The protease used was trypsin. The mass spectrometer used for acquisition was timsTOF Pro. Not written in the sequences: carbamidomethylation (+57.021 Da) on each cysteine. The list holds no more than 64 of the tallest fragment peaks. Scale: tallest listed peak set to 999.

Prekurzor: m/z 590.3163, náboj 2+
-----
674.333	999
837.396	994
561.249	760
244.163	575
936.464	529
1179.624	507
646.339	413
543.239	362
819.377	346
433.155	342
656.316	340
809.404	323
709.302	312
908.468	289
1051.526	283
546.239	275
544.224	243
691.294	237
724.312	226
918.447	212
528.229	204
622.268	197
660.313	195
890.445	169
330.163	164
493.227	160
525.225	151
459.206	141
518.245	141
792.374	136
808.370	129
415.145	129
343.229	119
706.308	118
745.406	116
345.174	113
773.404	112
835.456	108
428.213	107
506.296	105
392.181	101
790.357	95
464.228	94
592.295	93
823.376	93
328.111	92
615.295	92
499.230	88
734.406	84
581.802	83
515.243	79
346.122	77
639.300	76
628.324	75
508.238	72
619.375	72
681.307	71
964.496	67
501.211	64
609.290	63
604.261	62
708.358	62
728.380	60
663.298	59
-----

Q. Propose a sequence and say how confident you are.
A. KSETDIYVPK
Estimated confidence: 0.99

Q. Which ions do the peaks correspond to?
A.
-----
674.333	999 b6
837.396	994 b7
561.249	760 b5
244.163	575 y2
936.464	529 b8
1179.624	507 p
646.339	413 a6
543.239	362 b5-H2O
819.377	346 b7-H2O
433.155	342 int. SETD
656.316	340 b6-H2O
809.404	323 a7
709.302	312 ?
908.468	289 a8
1051.526	283 y9
546.239	275 ?
544.224	243 b5-NH3
691.294	237 ?
724.312	226 ?
918.447	212 b8-H2O
528.229	204 ?
622.268	197 ?
660.313	195 ?
890.445	169 ?
330.163	164 int. TDI
493.227	160 int. TDIY
525.225	151 ?
459.206	141 int. ETDI
518.245	141 ?
792.374	136 ?
808.370	129 ?
415.145	129 ?
343.229	119 y3
706.308	118 ?
745.406	116 ?
345.174	113 b3
773.404	112 ?
835.456	108 y7
428.213	107 b4-H2O
506.296	105 y4
392.181	101 int. DIY
790.357	95 ?
464.228	94 ?
592.295	93 ?
823.376	93 ?
328.111	92 int. ETD-H2O
615.295	92 ?
499.230	88 ?
734.406	84 y6
581.802	83 p-NH3²⁺
515.243	79 ?
346.122	77 int. ETD
639.300	76 ?
628.324	75 ?
508.238	72 ?
619.375	72 y5
681.307	71 ?
964.496	67 y8
501.211	64 ?
609.290	63 ?
604.261	62 ?
708.358	62 ?
728.380	60 ?
663.298	59 ?
-----